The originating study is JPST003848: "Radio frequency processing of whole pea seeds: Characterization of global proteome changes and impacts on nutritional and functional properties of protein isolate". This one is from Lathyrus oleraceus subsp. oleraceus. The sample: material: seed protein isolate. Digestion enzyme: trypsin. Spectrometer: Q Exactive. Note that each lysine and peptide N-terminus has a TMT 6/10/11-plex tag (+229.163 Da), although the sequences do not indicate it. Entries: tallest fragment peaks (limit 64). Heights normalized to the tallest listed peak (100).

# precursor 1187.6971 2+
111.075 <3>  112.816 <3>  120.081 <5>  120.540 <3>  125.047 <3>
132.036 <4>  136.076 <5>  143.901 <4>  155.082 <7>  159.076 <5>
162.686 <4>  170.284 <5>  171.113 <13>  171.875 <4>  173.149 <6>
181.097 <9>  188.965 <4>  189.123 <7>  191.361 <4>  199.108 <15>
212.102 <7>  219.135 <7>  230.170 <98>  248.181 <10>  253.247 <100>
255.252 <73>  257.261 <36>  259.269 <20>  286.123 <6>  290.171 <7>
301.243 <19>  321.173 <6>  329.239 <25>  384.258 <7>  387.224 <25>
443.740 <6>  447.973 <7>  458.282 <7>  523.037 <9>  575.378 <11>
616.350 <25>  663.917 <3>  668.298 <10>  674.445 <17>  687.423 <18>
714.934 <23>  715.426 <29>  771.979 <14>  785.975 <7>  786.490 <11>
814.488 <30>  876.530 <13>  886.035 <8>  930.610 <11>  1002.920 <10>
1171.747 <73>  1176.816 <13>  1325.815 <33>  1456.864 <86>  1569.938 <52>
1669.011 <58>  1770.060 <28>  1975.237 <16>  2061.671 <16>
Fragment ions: y2 +GL 189.123, y3 +T 290.171, y4 +P 387.224, b1 +V 329.239, b2 +E 458.282, b4 +TG 616.350, b5 +V 715.426, b6 +V 814.488, b7 +K 1171.747, b9 +PG 1325.815, b10 +M 1456.864, b11 +L 1569.938, b12 +V 1669.011, b13 +T 1770.060, y2-H2O 171.113, b13-H2O^2 876.530, a1 301.243, a5 687.423, a6 786.490, int PG 155.082, int TG 159.076, int PT-H2O 181.097, int PT 199.108, int PGM 286.123, immonium F 120.081, tag ion 230.170
Sequence: VETGVVKPGMLVTFAPTGL
Conf.: near certain
Molecular formula: C104[13C]8H186N22[15N]2O29S
Explained intensity: 58%
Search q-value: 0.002
Residues the ladder does not order: T3-G4, P8-G9, F14-A15, G18-L19